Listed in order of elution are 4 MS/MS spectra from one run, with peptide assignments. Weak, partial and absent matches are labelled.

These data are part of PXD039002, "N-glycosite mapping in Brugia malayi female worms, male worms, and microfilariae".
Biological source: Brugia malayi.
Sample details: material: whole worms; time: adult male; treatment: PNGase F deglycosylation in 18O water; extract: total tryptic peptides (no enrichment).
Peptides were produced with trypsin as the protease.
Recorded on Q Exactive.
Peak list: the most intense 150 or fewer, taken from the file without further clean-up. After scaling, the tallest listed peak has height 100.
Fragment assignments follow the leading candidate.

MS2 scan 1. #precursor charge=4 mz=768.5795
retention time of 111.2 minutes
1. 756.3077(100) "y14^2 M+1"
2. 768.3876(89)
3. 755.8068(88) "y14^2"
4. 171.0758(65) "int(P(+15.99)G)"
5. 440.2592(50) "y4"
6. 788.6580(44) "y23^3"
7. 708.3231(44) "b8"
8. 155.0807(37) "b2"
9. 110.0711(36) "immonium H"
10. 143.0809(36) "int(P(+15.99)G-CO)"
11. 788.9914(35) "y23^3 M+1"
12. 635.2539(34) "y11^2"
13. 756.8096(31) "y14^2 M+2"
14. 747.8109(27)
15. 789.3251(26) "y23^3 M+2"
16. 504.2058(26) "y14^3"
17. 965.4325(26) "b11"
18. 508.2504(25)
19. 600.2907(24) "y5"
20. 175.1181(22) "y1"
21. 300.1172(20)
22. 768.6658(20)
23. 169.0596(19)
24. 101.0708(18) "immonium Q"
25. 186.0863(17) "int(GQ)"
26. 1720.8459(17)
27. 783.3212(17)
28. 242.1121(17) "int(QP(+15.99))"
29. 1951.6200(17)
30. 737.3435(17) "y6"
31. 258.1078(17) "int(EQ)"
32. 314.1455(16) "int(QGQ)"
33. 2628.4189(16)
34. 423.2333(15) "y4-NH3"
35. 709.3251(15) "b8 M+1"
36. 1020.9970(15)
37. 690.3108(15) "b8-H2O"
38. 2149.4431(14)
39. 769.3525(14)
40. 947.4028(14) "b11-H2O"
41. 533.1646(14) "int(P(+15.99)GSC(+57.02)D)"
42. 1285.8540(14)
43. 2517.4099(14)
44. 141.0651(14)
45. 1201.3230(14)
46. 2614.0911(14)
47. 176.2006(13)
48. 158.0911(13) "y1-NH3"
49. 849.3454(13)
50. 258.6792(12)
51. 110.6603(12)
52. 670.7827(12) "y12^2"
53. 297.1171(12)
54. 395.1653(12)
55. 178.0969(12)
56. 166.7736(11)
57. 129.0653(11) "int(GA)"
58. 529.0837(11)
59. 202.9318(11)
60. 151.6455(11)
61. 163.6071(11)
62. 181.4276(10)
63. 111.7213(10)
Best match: GPP(+15.99)GPTGQP(+15.99)GSPGEQGQP(+15.99)GAP(+15.99)GSC(+57.02)DHC(+57.02)PPAR
Conf.: 35%

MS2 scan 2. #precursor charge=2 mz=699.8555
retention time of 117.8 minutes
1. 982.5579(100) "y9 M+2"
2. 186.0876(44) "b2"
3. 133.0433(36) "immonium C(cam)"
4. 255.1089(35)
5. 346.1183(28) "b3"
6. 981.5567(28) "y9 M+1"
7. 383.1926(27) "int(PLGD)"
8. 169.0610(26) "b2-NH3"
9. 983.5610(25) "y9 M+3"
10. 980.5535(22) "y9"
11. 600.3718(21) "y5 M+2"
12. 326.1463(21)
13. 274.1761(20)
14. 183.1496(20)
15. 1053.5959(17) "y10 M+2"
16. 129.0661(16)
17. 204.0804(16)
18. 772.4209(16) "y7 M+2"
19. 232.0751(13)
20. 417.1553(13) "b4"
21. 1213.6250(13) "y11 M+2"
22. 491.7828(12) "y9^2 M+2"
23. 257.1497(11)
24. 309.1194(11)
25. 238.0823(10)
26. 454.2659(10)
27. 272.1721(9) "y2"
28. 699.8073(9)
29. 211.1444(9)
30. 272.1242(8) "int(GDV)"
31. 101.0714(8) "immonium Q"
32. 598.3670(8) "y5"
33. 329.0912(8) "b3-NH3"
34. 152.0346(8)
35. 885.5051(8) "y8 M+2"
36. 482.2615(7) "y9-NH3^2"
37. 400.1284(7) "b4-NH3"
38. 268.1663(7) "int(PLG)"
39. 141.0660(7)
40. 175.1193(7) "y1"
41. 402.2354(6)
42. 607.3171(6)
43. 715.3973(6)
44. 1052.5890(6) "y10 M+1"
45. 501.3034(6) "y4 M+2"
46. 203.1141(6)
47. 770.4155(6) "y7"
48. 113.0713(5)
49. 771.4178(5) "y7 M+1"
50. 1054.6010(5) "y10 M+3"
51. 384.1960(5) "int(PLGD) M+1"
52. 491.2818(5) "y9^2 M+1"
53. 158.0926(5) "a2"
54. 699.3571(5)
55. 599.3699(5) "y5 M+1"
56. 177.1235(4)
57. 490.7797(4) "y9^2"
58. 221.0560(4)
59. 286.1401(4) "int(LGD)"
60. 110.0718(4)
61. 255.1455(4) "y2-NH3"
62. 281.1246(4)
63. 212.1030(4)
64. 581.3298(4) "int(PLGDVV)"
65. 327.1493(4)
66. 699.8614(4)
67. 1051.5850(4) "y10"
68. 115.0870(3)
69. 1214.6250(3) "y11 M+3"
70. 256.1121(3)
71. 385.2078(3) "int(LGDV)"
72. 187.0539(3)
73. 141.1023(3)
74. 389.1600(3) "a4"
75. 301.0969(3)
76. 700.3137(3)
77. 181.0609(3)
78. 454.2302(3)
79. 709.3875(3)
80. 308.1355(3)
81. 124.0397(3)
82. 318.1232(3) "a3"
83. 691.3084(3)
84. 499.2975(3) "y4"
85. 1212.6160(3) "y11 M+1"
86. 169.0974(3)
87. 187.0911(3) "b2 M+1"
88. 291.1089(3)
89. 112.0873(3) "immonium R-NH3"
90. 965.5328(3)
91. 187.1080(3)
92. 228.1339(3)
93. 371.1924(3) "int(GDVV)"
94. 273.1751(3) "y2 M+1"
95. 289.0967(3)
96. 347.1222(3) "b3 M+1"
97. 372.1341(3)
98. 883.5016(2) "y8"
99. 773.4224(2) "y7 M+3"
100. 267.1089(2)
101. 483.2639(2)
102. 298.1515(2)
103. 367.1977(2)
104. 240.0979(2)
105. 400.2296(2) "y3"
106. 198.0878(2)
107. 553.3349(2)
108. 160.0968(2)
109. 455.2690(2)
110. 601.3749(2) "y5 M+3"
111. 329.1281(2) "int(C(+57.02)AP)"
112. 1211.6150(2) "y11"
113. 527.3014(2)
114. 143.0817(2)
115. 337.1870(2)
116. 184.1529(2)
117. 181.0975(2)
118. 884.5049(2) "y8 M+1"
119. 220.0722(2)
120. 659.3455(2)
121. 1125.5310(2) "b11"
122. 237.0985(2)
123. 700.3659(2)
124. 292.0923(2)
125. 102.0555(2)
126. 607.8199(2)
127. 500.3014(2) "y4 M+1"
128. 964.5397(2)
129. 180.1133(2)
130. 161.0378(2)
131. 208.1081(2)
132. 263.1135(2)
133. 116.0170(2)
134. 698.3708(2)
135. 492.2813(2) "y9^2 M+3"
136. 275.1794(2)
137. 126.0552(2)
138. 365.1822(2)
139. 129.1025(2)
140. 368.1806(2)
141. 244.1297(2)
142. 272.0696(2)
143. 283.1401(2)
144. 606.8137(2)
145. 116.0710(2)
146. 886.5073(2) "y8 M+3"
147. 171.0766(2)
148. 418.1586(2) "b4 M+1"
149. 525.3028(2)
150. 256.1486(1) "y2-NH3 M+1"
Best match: GQC(+57.02)APLGDVVQPR as its M+2 isotope
Conf.: 99%
Bond coverage: 10 of 12

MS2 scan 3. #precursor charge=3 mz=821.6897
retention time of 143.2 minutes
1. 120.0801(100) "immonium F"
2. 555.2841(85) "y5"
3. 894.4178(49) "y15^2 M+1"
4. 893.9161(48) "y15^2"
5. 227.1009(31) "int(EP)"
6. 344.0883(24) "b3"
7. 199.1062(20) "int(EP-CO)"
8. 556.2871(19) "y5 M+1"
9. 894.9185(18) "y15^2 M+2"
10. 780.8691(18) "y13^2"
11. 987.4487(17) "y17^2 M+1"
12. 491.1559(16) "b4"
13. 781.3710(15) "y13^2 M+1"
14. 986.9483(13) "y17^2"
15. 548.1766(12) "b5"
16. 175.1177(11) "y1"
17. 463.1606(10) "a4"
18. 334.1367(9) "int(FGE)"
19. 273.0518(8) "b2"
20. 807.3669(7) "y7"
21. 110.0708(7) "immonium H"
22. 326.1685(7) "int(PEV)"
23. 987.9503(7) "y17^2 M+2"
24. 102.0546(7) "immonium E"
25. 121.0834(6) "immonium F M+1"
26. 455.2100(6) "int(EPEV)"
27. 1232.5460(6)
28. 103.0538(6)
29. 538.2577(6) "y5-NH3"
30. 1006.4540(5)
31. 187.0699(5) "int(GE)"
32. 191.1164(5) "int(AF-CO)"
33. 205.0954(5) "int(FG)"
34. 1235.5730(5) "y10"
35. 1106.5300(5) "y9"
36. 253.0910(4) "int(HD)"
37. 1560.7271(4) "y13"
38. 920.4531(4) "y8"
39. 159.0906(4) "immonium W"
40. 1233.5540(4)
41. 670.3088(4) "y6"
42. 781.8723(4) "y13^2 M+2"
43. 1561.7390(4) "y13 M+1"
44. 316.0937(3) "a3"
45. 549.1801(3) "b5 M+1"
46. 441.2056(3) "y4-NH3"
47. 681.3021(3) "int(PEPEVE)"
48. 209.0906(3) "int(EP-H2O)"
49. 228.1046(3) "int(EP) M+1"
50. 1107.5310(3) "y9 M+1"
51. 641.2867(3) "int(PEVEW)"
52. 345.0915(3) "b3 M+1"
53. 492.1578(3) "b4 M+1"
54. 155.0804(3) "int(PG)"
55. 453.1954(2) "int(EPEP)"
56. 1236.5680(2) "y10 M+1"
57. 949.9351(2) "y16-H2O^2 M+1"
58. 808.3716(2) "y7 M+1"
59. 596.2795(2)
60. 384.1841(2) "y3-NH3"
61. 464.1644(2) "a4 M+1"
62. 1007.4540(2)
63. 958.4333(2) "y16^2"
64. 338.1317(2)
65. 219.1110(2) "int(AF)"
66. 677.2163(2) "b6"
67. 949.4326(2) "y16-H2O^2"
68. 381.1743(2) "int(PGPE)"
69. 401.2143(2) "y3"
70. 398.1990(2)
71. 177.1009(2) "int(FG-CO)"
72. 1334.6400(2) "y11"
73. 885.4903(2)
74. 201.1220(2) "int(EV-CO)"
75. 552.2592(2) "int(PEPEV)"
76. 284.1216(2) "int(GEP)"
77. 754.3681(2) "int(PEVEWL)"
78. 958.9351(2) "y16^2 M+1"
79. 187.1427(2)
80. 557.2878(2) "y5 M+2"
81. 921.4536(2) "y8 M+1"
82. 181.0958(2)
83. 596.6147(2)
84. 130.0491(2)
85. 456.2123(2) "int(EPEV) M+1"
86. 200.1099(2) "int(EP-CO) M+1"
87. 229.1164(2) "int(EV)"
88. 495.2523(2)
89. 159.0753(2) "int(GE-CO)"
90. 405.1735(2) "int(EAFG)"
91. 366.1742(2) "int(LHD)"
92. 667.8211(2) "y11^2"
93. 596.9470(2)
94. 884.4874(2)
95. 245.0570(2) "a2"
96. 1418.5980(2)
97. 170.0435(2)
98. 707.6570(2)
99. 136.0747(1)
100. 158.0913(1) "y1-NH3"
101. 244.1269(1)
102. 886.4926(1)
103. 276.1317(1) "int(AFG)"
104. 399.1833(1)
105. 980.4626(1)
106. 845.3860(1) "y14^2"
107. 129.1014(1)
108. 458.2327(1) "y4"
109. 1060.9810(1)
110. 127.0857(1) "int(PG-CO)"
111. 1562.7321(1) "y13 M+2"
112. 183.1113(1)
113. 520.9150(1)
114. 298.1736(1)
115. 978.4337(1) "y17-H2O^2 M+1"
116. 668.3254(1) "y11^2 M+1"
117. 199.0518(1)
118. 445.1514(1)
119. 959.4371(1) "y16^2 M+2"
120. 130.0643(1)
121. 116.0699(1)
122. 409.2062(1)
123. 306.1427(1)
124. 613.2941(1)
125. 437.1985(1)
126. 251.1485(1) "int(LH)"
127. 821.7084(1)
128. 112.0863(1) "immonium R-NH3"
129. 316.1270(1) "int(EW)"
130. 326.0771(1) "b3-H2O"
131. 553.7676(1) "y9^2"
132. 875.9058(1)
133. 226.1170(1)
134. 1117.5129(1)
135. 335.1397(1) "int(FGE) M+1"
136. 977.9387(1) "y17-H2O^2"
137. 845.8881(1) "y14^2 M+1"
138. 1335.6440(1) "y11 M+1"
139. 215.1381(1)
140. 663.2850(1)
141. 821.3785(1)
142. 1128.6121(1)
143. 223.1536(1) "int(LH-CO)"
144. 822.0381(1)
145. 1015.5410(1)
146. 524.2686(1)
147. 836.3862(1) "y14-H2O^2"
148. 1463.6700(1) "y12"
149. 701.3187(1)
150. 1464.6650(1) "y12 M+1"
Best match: C(+39.99)EAFGEPEPEVEWLHDPGPER
Conf.: 75%

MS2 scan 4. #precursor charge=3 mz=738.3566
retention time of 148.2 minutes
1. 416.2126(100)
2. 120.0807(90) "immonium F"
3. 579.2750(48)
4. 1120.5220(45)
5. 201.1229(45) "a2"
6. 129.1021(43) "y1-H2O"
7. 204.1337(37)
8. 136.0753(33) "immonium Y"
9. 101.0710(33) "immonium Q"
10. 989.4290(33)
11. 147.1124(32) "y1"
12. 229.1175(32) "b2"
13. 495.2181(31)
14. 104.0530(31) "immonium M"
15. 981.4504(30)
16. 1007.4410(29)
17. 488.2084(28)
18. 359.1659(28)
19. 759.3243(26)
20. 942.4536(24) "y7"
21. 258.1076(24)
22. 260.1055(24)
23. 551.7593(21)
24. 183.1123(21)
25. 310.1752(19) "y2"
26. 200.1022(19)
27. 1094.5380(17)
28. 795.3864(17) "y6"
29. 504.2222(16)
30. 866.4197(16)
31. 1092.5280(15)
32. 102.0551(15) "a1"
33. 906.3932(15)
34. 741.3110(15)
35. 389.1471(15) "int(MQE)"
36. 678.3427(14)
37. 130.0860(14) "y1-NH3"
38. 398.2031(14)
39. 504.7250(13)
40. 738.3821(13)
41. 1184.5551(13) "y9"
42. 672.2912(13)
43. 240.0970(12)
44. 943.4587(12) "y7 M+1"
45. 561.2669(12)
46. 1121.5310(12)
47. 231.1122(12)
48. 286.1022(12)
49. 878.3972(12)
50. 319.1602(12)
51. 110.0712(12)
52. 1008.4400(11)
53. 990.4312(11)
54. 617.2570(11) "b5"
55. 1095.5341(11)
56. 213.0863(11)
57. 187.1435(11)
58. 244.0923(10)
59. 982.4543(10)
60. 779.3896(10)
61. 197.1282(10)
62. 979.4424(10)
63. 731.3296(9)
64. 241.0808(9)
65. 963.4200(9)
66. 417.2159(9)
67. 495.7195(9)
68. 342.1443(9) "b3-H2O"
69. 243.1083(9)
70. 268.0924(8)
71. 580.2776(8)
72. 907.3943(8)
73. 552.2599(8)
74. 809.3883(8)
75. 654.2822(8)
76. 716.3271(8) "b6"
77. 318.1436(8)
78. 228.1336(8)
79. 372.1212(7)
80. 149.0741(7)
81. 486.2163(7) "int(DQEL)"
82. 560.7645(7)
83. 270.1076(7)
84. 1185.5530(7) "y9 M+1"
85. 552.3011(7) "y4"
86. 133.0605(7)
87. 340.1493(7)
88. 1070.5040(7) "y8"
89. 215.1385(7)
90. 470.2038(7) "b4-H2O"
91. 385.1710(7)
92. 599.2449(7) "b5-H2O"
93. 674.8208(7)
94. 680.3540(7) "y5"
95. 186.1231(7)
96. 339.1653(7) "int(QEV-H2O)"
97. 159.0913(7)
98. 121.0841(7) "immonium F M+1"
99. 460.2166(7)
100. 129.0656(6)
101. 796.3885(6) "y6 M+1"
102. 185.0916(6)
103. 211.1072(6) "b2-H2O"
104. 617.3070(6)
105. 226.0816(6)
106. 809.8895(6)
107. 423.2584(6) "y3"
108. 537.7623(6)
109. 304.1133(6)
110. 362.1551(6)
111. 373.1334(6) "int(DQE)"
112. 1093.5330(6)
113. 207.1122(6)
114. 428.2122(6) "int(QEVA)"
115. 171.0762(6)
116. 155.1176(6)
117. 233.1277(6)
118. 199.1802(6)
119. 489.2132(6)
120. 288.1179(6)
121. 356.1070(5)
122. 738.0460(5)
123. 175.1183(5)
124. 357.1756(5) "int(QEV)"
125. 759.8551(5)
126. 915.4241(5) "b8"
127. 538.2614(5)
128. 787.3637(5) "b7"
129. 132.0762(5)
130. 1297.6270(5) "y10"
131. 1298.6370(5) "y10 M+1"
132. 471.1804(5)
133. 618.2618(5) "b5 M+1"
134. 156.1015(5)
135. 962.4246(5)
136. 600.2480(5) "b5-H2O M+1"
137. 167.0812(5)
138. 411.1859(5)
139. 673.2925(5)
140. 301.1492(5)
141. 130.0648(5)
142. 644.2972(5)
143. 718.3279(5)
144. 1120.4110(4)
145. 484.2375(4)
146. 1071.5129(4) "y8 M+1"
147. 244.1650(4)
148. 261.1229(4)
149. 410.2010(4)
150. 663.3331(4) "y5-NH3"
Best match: EVMQEVAQLNQFDQELYK as its M+1 isotope
Conf.: 95%
Bond coverage: 14 of 17
Protein: serine--tRNA ligase (bma-sars-1, A0A0K0J7L3)
Location: 232-249